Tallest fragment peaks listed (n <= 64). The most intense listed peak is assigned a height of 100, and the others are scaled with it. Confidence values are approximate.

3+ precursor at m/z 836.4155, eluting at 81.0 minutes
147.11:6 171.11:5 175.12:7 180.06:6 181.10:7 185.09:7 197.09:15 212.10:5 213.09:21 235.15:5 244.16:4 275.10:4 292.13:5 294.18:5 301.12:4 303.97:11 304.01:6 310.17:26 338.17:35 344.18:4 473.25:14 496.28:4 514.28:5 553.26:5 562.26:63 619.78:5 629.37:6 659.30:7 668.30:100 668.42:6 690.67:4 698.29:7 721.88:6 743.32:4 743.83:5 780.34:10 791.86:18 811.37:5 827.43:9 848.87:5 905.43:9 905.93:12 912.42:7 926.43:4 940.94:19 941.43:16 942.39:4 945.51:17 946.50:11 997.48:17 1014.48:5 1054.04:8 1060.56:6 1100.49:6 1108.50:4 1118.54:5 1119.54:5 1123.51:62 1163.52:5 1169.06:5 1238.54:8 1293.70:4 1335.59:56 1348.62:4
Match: VATELLALNPHWDGDTVYHEAR
Probability: 0.99
Modifications: none
Elemental formula: C112H167N31O35
Calculated mass: 2506.2241 Da
Error: +0.2 ppm
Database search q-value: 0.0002
Source protein: Lactoperoxidase (PXDN, A0A3Q1LMN6)
Taxon: Bos taurus
Peak assignments:
  175.12 y1
  338.17 y5++
  1348.62 y11
  743.32 y12++
  791.86 y13++
  848.87 y14++
  905.43 y15++
  940.94 y16++
  997.48 y17++
  1054.04 y18++
  1118.54 y19++
  1169.06 y20++
  171.11 b2
  514.28 b5
  496.28 b5-H2O
  721.88 b13-H2O++
  244.16 a3
  344.18 TEL internal
  905.93 y15++ isotope

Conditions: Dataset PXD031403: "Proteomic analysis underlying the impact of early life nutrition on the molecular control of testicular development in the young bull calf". The sample originates from Bos taurus. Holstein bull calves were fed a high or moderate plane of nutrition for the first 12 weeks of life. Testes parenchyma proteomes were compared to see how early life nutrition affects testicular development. Conditions of this sample: material: testes parenchyma. The protease here was trypsin. Fragment spectra were generated by HCD and measured on Q Exactive.